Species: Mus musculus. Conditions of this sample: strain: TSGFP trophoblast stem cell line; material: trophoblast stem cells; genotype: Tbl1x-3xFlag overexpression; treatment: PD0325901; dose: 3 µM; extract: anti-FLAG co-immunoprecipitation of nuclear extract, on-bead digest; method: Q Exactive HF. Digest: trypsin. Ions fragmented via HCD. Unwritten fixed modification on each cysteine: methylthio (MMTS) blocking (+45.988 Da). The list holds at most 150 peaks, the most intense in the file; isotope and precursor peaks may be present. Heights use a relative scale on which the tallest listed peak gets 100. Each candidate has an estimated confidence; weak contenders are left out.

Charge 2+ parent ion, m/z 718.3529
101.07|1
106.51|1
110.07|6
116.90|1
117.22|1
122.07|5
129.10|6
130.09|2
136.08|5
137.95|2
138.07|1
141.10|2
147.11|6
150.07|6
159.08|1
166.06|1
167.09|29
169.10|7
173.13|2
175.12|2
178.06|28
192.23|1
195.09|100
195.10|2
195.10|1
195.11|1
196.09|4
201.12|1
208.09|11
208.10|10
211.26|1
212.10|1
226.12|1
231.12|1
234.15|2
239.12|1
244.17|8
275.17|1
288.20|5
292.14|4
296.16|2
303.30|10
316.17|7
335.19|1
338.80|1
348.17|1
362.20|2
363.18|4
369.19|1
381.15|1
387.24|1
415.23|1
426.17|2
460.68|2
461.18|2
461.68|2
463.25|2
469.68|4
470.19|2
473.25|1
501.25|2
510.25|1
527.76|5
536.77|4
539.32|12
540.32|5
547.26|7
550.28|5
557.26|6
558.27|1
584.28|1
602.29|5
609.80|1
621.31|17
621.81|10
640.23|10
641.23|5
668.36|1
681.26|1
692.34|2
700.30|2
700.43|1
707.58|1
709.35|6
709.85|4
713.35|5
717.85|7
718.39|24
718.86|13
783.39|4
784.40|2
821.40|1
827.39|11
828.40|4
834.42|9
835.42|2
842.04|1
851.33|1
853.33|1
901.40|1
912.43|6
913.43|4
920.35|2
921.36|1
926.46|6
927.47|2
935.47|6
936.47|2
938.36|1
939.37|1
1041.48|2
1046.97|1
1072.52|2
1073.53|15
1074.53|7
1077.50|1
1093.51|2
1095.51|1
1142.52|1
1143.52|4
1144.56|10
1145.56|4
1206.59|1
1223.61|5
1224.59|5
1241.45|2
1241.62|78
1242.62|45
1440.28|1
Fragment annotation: 147.11 [y1], 275.17 [y2], 362.20 [y3], 463.25 [y4], 550.28 [y5], 713.35 [y6], 827.39 [y7], 926.46 [y8], 1073.53 [y9], 1144.56 [y10], 1241.62 [y11], 621.31 [y11^2], 195.09 [b2], 292.14 [b3], 363.18 [b4], 510.25 [b5], 129.10 [y1-H2O], 130.09 [y1-NH3], 348.17 [y6-H2O^2], 1223.61 [y11-H2O], 1224.59 [y11-NH3], 1143.52 [b11-H2O], 167.09 [a2], 709.35 [precursor-H2O^2], 141.10 [internal PA-CO], 169.10 [internal PA], 316.17 [internal PAF], 415.23 [internal PAFV], 692.34 [internal PAFVNY], 101.07 [imm(Q)], 110.07 [imm(H)], 136.08 [imm(Y)], 621.81 [y11^2 isotope], 709.85 [precursor-H2O^2 isotope], 828.40 [y7 isotope], 927.47 [y8 isotope], 1074.53 [y9 isotope], 1145.56 [y10 isotope], 1242.62 [y11 isotope]
Hits:
1) GHPAFVNYSTSQK (very high)
Chemical formula: C64H94N18O20 | Mass error: +1.4 ppm | Explained intensity: 58% | Cleavages seen: 11 of 12 | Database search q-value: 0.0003 | Termini: one end was not made by the enzyme | Stretches of unproven order: G1-H2